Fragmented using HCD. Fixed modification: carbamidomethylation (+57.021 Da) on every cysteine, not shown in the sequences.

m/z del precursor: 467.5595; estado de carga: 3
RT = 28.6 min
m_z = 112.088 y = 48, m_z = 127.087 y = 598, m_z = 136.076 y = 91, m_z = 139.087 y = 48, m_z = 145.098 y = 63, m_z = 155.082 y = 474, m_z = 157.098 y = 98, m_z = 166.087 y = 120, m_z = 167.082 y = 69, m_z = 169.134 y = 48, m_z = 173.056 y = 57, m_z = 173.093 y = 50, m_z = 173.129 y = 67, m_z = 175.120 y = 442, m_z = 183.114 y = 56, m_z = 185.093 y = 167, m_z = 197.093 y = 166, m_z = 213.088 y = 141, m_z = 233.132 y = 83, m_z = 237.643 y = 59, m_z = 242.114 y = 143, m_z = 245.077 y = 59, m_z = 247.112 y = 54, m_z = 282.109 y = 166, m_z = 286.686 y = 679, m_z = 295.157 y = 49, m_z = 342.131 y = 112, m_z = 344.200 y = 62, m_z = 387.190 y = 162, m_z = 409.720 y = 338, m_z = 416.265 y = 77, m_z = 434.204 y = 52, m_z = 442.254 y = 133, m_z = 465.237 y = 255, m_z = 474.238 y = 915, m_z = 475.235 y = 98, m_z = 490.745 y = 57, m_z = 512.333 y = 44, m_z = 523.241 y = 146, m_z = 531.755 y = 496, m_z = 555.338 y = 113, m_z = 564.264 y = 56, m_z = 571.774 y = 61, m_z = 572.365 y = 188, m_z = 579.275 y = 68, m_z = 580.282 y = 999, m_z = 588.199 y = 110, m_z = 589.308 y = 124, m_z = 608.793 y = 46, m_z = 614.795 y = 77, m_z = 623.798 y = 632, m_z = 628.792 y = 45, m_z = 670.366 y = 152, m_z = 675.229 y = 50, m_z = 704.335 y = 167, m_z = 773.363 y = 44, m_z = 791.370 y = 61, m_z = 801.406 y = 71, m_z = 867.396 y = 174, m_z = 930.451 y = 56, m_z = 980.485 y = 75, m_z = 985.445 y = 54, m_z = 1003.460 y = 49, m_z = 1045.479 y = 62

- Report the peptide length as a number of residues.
  12 residues.

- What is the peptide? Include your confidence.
  - GPSPDEMDIQRR [high]

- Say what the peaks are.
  {"580.282": "y9++", "474.238": "y7++", "286.686": "y4++", "623.798": "y10++", "127.087": "a2", "531.755": "y8++", "155.082": "b2", "175.120": "y1", "409.720": "y6++", "465.237": "y7-H2O++", "572.365": "y4", "185.093": "int. PS", "387.190": "y9+++", "670.366": "y5-NH3", "523.241": "y8-NH3++", "242.114": "b3", "213.088": "int. PD", "442.254": "y3-NH3", "555.338": "y4-NH3", "342.131": "int. PDE", "588.199": "int. PDEMD", "157.098": "int. PS-CO", "614.795": "y10-H2O++", "801.406": "y6-NH3", "167.082": "int. PS-H2O", "1045.479": "y8-NH3", "344.200": "y5++", "571.774": "y9-NH3++", "245.077": "int. DE", "930.451": "y7-NH3", "112.088": "immonium R-NH3"}